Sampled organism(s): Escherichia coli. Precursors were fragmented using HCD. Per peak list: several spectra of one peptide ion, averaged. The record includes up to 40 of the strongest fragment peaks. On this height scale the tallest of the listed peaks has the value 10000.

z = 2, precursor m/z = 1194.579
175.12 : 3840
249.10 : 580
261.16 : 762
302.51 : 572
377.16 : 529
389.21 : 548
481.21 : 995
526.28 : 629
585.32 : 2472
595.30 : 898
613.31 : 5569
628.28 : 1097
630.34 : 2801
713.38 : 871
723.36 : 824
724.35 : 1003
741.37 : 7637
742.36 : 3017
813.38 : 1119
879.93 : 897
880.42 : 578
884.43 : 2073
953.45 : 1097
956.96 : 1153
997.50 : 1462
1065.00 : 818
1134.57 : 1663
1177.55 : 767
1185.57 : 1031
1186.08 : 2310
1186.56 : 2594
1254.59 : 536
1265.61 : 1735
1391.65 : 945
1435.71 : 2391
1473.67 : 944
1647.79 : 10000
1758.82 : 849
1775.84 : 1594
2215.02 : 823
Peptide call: IFAQH[Oxidation]QPDAVMHLAAESHVDR (confidence 99%)
Modified residues: oxidation on H5 | Monoisotopic mass: 2387.1441 Da | Matched intensity: 85% | Bond coverage: 13 of 20 | From protein: dTDP-glucose 4,6-dehydratase 1 (rfbB, P37759) | Residues: 68-88 | Organism: Escherichia coli
What each peak is:
1647.79  y15
741.37  b6
613.31  b5
175.12  y1
742.36  b6 iso1
1186.56  prec-NH3²⁺ iso1
585.32  a5
1435.71  y13
1186.08  prec-NH3²⁺
884.43  y8
1265.61  y11
1134.57  y10
1775.84  b16
997.50  y9
813.38  y7
953.45  b8
1185.57  prec-H2O²⁺
724.35  b6-NH3
481.21  int. AQH[Oxidation]Q
1391.65  b12
595.30  b5-H2O
879.93  b16-NH3²⁺
713.38  a6
1758.82  b16-NH3
723.36  b6-H2O
261.16  b2
526.28  y4
389.21  y3
1254.59  b11